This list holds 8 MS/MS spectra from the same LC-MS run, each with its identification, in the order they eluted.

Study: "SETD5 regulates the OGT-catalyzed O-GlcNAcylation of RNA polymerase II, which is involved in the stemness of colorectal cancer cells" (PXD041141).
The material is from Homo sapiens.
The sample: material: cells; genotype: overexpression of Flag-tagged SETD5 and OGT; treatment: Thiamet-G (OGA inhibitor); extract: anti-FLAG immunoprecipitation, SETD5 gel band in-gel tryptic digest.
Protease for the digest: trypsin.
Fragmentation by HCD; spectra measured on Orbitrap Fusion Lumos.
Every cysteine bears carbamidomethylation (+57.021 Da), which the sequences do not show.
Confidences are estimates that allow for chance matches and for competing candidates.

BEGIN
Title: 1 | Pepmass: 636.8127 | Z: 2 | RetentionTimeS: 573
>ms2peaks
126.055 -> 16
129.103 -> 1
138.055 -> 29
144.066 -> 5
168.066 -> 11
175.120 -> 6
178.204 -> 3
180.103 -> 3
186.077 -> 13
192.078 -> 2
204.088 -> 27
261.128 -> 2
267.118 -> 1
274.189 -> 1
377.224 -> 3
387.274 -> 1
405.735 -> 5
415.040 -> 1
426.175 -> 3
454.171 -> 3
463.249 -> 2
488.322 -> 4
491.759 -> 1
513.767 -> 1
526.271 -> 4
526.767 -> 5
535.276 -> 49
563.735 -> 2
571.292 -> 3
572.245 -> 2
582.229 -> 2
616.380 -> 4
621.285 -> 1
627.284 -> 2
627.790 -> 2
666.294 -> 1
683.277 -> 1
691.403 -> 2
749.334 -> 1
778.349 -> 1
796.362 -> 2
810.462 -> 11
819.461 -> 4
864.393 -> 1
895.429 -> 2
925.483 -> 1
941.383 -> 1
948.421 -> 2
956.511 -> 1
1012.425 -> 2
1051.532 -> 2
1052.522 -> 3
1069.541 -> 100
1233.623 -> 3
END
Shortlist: {"SGDGHQTLVR with O-linked sugar of composition HexNAc1 (+203.079 Da); the site is not settled": "good"}
Matched peaks:
- HexNAc fragment oxonium, 138.055
- HexNAc fragment oxonium, 144.066
- HexNAc-2H2O oxonium, 168.066
- y1, 175.120
- HexNAc-H2O oxonium, 186.077
- HexNAc oxonium, 204.088
- y2, 274.189
- y6++, 377.224
- y3, 387.274
- y7++, 405.735
- a5, 426.175
- b5, 454.171
- y8++, 463.249
- y4, 488.322
- y9++, 491.759
- Y0++, 535.276
- b6, 582.229
- y5, 616.380
- b7, 683.277
- b8-H2O, 778.349
- b8, 796.362
- y7, 810.462
- b9, 895.429
- y8, 925.483
- Y0, 1069.541

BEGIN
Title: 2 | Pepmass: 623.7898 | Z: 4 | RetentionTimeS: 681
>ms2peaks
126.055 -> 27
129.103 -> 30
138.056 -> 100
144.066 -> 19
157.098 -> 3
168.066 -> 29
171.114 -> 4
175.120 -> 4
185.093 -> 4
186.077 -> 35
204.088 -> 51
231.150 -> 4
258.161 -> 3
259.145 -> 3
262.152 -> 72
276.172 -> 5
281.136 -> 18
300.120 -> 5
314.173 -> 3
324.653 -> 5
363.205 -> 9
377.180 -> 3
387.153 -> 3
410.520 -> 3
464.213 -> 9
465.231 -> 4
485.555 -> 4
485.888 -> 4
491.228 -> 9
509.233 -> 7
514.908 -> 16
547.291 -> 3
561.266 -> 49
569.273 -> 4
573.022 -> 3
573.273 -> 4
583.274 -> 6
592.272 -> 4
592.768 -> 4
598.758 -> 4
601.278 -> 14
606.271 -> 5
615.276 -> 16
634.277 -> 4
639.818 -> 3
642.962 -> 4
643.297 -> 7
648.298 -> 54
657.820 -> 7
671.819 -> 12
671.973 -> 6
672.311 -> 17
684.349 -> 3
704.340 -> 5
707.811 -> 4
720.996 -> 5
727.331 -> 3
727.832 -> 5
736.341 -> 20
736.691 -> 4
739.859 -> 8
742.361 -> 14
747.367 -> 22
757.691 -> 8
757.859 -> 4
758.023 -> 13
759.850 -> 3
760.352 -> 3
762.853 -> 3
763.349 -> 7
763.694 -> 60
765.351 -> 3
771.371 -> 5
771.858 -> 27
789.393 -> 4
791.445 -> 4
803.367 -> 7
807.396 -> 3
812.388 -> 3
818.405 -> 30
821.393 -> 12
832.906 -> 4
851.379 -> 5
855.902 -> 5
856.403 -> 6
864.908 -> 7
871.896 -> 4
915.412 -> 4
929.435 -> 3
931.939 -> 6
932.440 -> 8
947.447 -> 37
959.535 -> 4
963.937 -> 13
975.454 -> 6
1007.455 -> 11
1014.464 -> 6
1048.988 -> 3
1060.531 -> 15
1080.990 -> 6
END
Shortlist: {"KFSPSHSSM(+15.99)SHLEAVSPSDSR plus O-linked sugar of composition HexNAc1 (+203.079 Da), site not determined": "good"}
Matched peaks:
- HexNAc fragment oxonium, 138.056
- HexNAc fragment oxonium, 144.066
- SP-CO internal, 157.098
- HexNAc-2H2O oxonium, 168.066
- AV internal, 171.114
- y1, 175.120
- SP internal, 185.093
- HexNAc-H2O oxonium, 186.077
- HexNAc oxonium, 204.088
- b2-H2O, 258.161
- b2-NH3, 259.145
- y2, 262.152
- b2, 276.172
- y5++, 281.136
- PSD internal, 300.120
- LEA internal, 314.173
- y6++, 324.653
- b3, 363.205
- y3, 377.180
- SPSD internal, 387.153
- b11+++, 410.520
- y4, 464.213
- b13+++, 491.228
- b14+++, 514.908
- b5, 547.291
- y5, 561.266
- Y0++++, 573.022
- Y0++++ isotope, 573.273
- b11-H2O++, 606.271
- b11++, 615.276
- y18+++, 642.962
- y18+++ isotope, 643.297
- y6, 648.298
- b12++, 671.819
- y19+++, 671.973
- b6, 684.349
- y20+++, 720.996
- b13-H2O++, 727.331
- b13-NH3++, 727.832
- b13++, 736.341
- y7, 747.367
- y14++, 759.850
- y14++ isotope, 760.352
- b14-H2O++, 762.853
- b14-NH3++, 763.349
- Y0+++, 763.694
- y15-CH4SO++, 771.371
- b14++, 771.858
- y15++, 803.367
- b15-H2O++, 812.388
- y8, 818.405
- b15++, 821.393
- b16-H2O++, 855.902
- b16-NH3++, 856.403
- b16++, 864.908
- y16++, 871.896
- y17++, 915.412
- y9-H2O, 929.435
- y18-CH4SO++, 931.939
- y18-CH4SO++ isotope, 932.440
- y9, 947.447
- y18++, 963.937
- y19-CH4SO++, 975.454
- y19++, 1007.455
- b19++, 1014.464
- y20-CH4SO++, 1048.988
- y10, 1060.531
- y20++, 1080.990

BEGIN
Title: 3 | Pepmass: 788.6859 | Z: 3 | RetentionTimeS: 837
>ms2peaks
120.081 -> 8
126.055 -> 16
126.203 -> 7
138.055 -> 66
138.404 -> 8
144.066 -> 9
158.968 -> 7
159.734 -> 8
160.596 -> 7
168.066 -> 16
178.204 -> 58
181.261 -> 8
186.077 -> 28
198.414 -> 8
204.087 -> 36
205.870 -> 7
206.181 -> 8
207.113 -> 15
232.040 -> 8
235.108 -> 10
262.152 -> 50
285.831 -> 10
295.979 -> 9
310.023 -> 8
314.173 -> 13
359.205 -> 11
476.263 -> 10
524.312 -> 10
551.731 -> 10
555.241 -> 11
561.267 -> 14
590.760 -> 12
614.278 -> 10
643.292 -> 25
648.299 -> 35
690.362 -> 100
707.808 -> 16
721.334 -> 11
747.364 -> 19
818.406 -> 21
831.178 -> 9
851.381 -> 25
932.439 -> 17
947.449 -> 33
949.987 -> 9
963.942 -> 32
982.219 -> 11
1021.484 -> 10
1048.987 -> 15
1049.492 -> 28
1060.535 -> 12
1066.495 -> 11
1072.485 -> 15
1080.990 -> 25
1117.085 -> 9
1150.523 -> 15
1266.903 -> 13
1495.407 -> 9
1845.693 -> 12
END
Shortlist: {"FSPSHSSM(+15.99)SHLEAVSPSDSR with O-linked sugar of composition HexNAc1 (+203.079 Da); the site is not settled": "good"}
Matched peaks:
- imm. F, 120.081
- HexNAc fragment oxonium, 138.055
- HexNAc fragment oxonium, 144.066
- HexNAc-2H2O oxonium, 168.066
- HexNAc-H2O oxonium, 186.077
- HexNAc oxonium, 204.087
- a2, 207.113
- b2, 235.108
- y2, 262.152
- LEA internal, 314.173
- y5, 561.267
- b6, 643.292
- y6, 648.299
- b13++, 707.808
- y7, 747.364
- y8, 818.406
- y9, 947.449
- y18++, 963.942
- y10, 1060.535
- Y0++, 1080.990

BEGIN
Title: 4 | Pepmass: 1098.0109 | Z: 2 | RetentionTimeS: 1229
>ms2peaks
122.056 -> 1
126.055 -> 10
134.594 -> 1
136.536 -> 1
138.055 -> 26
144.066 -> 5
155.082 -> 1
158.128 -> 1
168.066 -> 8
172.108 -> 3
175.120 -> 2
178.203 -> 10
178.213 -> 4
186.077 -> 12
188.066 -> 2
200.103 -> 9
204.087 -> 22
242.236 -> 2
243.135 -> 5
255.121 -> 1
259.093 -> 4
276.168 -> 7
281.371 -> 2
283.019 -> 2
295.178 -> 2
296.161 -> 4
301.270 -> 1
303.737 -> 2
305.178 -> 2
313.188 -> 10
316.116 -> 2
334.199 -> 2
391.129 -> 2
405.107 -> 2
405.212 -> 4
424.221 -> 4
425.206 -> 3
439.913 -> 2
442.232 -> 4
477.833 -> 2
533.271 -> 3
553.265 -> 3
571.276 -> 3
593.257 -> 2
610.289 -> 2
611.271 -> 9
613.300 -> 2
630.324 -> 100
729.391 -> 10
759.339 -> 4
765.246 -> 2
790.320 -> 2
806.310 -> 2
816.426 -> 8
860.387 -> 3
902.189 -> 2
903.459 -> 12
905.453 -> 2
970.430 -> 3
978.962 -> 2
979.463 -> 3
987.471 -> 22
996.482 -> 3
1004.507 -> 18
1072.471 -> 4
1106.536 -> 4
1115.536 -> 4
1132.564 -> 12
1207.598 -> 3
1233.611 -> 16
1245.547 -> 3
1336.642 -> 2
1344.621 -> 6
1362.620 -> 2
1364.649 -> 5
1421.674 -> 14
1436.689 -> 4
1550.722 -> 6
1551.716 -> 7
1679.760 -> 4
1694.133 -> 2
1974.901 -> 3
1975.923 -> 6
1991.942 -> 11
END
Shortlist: {"QALEEGMTQTSSVPQETR and O-linked sugar of composition HexNAc1 (+203.079 Da), position not fixed by the fragments": "good"}
Matched peaks:
- HexNAc fragment oxonium, 138.055
- HexNAc fragment oxonium, 144.066
- HexNAc-2H2O oxonium, 168.066
- a2, 172.108
- y1, 175.120
- HexNAc-H2O oxonium, 186.077
- b2, 200.103
- HexNAc oxonium, 204.087
- LE internal, 243.135
- EE internal, 259.093
- y2, 276.168
- b3-H2O, 295.178
- b3-NH3, 296.161
- b3, 313.188
- EEG internal, 316.116
- y3, 405.212
- b4-H2O, 424.221
- b4-NH3, 425.206
- b4, 442.232
- y4, 533.271
- b5-H2O, 553.265
- b5, 571.276
- b6-H2O, 610.289
- b6-NH3, 611.271
- y5-NH3, 613.300
- y5, 630.324
- y6, 729.391
- b7, 759.339
- y7, 816.426
- b8, 860.387
- y8, 903.459
- b9-H2O, 970.430
- Y0++, 996.482
- y9, 1004.507
- b10-NH3, 1072.471
- y10-NH3, 1115.536
- y10, 1132.564
- y11, 1233.611
- b12-H2O, 1245.547
- b13-H2O, 1344.621
- b13, 1362.620
- y12, 1364.649
- y13, 1421.674
- y14, 1550.722
- y14 isotope, 1551.716
- y15, 1679.760
- Y0, 1991.942

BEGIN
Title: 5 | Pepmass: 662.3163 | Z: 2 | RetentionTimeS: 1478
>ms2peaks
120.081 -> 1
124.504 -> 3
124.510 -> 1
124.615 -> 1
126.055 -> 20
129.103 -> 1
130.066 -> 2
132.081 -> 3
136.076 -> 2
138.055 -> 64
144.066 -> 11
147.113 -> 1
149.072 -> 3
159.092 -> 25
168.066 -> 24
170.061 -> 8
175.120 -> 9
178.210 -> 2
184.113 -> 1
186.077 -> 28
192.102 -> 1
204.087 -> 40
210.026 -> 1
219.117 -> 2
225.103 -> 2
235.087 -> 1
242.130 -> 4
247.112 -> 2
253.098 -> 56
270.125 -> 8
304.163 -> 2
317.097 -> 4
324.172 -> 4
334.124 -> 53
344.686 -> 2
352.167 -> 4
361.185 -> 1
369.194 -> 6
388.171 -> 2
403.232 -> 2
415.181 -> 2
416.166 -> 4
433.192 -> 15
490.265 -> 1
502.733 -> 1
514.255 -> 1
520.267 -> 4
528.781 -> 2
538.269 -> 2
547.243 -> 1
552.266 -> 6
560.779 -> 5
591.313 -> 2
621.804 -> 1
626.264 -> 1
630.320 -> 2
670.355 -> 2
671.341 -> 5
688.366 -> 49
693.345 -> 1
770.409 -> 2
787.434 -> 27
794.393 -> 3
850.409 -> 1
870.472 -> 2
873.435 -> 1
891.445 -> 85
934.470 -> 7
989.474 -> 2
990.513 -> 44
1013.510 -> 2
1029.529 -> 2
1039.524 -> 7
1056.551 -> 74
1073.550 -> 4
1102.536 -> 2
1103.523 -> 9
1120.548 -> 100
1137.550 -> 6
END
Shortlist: {"WM(+15.99)VPTSVER + O-linked sugar of composition HexNAc1 (+203.079 Da) (site open)": "good"}
Matched peaks:
- HexNAc fragment oxonium, 138.055
- HexNAc fragment oxonium, 144.066
- imm. W, 159.092
- HexNAc-2H2O oxonium, 168.066
- y1, 175.120
- HexNAc-H2O oxonium, 186.077
- HexNAc oxonium, 204.087
- M(+15.99)V-CO internal, 219.117
- M(+15.99)V internal, 247.112
- b2-CH4SO, 270.125
- y2, 304.163
- b2, 334.124
- y6++, 344.686
- b3-CH4SO, 369.194
- y3, 403.232
- b3-H2O, 415.181
- b3, 433.192
- y4, 490.265
- PTSVE internal, 514.255
- Y0++, 560.779
- y5, 591.313
- p-CH4SO++, 630.320
- y6-H2O, 670.355
- y6-NH3, 671.341
- y6, 688.366
- y7-NH3, 770.409
- y7, 787.434
- y8-CH4SO, 870.472
- y8, 934.470
- Y0, 1120.548

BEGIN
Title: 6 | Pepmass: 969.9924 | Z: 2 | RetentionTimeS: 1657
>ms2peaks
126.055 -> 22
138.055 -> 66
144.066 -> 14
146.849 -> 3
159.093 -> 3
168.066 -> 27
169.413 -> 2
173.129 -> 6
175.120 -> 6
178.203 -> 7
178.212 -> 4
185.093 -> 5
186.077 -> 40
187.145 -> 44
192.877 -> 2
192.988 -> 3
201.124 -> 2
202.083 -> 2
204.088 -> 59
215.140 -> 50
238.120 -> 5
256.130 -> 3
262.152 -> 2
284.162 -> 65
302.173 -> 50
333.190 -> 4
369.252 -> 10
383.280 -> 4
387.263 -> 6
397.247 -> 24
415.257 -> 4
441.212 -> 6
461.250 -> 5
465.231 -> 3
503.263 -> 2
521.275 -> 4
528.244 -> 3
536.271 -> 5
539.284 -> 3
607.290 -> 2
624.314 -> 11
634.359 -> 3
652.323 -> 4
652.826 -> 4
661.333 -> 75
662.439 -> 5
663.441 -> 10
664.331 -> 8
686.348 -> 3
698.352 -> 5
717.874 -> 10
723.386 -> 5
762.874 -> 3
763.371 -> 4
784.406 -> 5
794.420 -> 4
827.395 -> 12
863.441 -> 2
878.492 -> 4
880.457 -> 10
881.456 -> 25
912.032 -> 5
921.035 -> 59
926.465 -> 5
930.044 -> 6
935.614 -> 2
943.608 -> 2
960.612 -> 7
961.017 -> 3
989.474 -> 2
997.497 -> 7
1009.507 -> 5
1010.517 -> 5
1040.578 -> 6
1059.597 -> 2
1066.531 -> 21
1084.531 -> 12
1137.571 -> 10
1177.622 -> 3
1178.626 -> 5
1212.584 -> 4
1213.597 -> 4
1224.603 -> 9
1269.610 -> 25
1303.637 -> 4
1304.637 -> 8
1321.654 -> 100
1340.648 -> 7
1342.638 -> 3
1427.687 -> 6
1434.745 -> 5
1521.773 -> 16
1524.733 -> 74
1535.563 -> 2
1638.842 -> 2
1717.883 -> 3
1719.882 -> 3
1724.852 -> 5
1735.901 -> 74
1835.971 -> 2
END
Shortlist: {"TISLPSAGQSAVYQASR and O-linked sugar of composition HexNAc1 (+203.079 Da), position not fixed by the fragments": "good"}
Matched peaks:
- HexNAc fragment oxonium, 138.055
- HexNAc fragment oxonium, 144.066
- HexNAc-2H2O oxonium, 168.066
- IS-CO internal, 173.129
- y1, 175.120
- PS internal, 185.093
- HexNAc-H2O oxonium, 186.077
- a2, 187.145
- IS internal, 201.124
- HexNAc oxonium, 204.088
- b2, 215.140
- PSA-H2O internal, 238.120
- PSA internal, 256.130
- y2, 262.152
- b3-H2O, 284.162
- b3, 302.173
- y3, 333.190
- a4, 387.263
- b4-H2O, 397.247
- b4, 415.257
- PSAGQ internal, 441.212
- y4, 461.250
- PSAGQS internal, 528.244
- y5-NH3, 607.290
- y5, 624.314
- y13-H2O++, 652.323
- y13-H2O++ isotope, 652.826
- y13++, 661.333
- y14++, 717.874
- y6, 723.386
- y7, 794.420
- y8-H2O, 863.441
- y8, 881.456
- y9, 1009.507
- y9 isotope, 1010.517
- y10, 1066.531
- y11, 1137.571
- y12, 1224.603
- y13-H2O, 1303.637
- y13-NH3, 1304.637
- y13, 1321.654
- y14, 1434.745
- y15, 1521.773
- Y0, 1735.901

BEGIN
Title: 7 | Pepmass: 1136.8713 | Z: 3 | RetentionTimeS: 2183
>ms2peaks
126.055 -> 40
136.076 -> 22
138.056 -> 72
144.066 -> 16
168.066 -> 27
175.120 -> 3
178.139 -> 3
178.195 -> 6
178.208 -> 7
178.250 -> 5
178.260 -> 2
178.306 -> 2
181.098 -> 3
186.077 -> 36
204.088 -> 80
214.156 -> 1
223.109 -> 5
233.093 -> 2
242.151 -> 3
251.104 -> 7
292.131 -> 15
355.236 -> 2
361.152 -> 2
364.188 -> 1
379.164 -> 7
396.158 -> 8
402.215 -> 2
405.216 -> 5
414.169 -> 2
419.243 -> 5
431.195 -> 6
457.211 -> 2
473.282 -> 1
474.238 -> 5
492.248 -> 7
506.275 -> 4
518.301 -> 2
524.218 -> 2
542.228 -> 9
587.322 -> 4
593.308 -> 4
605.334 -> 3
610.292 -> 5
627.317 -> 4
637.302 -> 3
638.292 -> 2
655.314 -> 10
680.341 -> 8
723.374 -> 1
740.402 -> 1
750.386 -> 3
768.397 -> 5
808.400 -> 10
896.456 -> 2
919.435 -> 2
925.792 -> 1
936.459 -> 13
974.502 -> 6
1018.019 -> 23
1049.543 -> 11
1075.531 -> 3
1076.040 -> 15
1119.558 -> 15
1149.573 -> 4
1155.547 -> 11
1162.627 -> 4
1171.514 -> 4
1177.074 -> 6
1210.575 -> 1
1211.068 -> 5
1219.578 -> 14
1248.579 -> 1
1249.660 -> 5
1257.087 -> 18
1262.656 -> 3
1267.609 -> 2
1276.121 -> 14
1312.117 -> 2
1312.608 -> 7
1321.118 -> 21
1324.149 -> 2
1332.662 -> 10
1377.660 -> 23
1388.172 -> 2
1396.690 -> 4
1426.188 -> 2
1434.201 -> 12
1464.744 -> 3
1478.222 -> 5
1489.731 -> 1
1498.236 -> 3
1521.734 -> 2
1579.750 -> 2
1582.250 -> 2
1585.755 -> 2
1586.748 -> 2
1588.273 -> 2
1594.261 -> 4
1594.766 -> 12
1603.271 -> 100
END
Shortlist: {"YSYQLLQCDSPRTESQSLLQQSSSPFR plus O-linked sugar of composition HexNAc1 (+203.079 Da), site not determined": "good"}
Matched peaks:
- imm. Y, 136.076
- HexNAc fragment oxonium, 138.056
- HexNAc fragment oxonium, 144.066
- HexNAc-2H2O oxonium, 168.066
- y1, 175.120
- HexNAc-H2O oxonium, 186.077
- HexNAc oxonium, 204.088
- QL-CO internal, 214.156
- a2, 223.109
- b2-H2O, 233.093
- QL internal, 242.151
- b2, 251.104
- YQ internal, 292.131
- QLL internal, 355.236
- SYQ-H2O internal, 361.152
- SYQ internal, 379.164
- b3-H2O, 396.158
- y3-NH3, 402.215
- YQL internal, 405.216
- b3, 414.169
- y3, 419.243
- SYQL internal, 492.248
- y4, 506.275
- YQLL internal, 518.301
- b4-H2O, 524.218
- b4, 542.228
- y5, 593.308
- a5, 627.317
- b5-H2O, 637.302
- b5-NH3, 638.292
- b5, 655.314
- y6, 680.341
- a6, 740.402
- b6-H2O, 750.386
- b6, 768.397
- y7, 808.400
- b7, 896.456
- y8-NH3, 919.435
- y8, 936.459
- y17++, 974.502
- y18++, 1018.019
- y9, 1049.543
- y19++, 1075.531
- y20++, 1155.547
- y10, 1162.627
- b9, 1171.514
- y21-H2O++, 1210.575
- y21-NH3++, 1211.068
- y21++, 1219.578
- y11, 1249.660
- y22-NH3++, 1267.609
- y22++, 1276.121
- y23-NH3++, 1324.149
- y23++, 1332.662
- y24-NH3++, 1388.172
- y24++, 1396.690
- y13, 1464.744
- y25++, 1478.222
- y26++, 1521.734
- Y0++, 1603.271

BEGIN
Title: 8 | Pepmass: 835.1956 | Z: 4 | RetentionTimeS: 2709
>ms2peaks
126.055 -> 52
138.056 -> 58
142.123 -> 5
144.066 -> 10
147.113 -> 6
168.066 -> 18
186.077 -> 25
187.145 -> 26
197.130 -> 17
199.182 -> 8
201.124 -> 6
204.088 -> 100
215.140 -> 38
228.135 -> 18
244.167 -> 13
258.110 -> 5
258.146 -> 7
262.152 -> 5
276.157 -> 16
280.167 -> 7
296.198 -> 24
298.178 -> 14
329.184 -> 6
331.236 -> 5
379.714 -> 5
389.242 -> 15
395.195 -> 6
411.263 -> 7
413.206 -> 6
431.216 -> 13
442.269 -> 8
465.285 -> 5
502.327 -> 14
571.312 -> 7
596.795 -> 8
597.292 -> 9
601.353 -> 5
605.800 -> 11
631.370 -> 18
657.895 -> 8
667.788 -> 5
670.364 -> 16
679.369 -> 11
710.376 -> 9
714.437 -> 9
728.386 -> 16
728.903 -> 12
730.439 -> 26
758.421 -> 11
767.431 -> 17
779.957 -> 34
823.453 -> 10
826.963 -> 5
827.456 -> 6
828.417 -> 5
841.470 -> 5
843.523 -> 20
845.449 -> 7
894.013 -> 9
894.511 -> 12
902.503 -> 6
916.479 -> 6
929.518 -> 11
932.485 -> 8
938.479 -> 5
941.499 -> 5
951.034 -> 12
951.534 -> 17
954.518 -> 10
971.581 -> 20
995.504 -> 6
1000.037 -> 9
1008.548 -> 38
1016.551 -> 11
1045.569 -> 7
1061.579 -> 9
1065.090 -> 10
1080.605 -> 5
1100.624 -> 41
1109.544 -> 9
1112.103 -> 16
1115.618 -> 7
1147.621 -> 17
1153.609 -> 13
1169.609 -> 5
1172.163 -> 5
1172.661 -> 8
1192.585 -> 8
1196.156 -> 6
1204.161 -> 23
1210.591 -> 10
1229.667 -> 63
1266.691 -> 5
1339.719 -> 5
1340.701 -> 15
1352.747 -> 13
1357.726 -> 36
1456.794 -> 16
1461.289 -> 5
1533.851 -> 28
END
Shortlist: {"ITTDPTVLATTLNM(+15.99)LPGLIHSPLICTTPK + O-linked sugar of composition HexNAc1 (+203.079 Da) (site open)": "good"}
Matched peaks:
- HexNAc fragment oxonium, 138.056
- HexNAc fragment oxonium, 144.066
- y1, 147.113
- HexNAc-2H2O oxonium, 168.066
- HexNAc-H2O oxonium, 186.077
- a2, 187.145
- b2-H2O, 197.130
- TV internal, 201.124
- HexNAc oxonium, 204.088
- b2, 215.140
- LN internal, 228.135
- y2, 244.167
- b3-H2O, 298.178
- TLN internal, 329.184
- PTVL internal, 411.263
- b4-H2O, 413.206
- b4, 431.216
- b7-H2O, 710.376
- b7, 728.386
- y14-H2O++, 758.421
- y14++, 767.431
- b8-H2O, 823.453
- b8, 841.470
- y8, 929.518
- y17++, 954.518
- y9, 1016.551
- Y0+++, 1045.569
- y19++, 1061.579
- y20++, 1112.103
- y21-CH4SO++, 1115.618
- y21++, 1147.621
- y10, 1153.609
- y22-CH4SO++, 1172.163
- y22-CH4SO++ isotope, 1172.661
- y22++, 1204.161
- y11, 1266.691
- y25++, 1352.747
- y14, 1533.851